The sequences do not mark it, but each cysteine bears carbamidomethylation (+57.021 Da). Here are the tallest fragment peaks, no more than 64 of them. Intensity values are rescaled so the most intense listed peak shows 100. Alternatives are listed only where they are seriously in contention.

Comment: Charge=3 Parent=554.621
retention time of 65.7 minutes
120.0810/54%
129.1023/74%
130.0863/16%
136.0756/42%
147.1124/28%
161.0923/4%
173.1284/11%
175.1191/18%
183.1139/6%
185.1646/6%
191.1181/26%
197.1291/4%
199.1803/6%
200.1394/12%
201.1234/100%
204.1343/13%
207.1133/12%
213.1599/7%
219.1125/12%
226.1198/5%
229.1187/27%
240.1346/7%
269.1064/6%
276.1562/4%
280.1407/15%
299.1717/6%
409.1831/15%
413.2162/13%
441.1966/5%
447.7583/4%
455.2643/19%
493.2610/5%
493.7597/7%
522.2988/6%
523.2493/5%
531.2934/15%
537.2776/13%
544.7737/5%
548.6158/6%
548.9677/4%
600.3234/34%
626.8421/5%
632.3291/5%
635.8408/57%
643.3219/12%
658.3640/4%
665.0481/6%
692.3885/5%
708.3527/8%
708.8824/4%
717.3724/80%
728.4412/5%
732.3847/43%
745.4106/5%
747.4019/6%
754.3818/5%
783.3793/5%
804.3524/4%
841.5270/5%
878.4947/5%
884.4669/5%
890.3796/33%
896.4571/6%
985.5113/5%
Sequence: DLYATITHSVREEK, 99%
Mods: none | Monoisotopic mass: 1660.8420 Da | Bonds covered: 8 of 13 | Species: Homo sapiens | Measured neutral mass: 1660.841 Da | Order taken from the database: D1-L2, T5-I6, S9-E12
Fragment annotation: 147.1124: y1+; 276.1562: y2+; 747.4019: y6+; 884.4669: y7+; 985.5113: y8+; 493.2610: y8++; 600.3234: y10++; 635.8408: y11++; 717.3724: y12++; 229.1187: b2+; 129.1023: y1-H2O+; 130.0863: y1-NH3+; 626.8421: y11-H2O++; 201.1234: a2+; 548.6158: prec-H2O+++; 136.0756: imm(Y)

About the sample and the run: The biological source of the sample is Homo sapiens. Sample conditions: strain: U2OS; treatment: hydroxyurea; time: 24 h; extract: His10-SUMO-2 conjugate purification (denaturing). The proteins were cleaved with trypsin. Method used for fragmentation: HCD.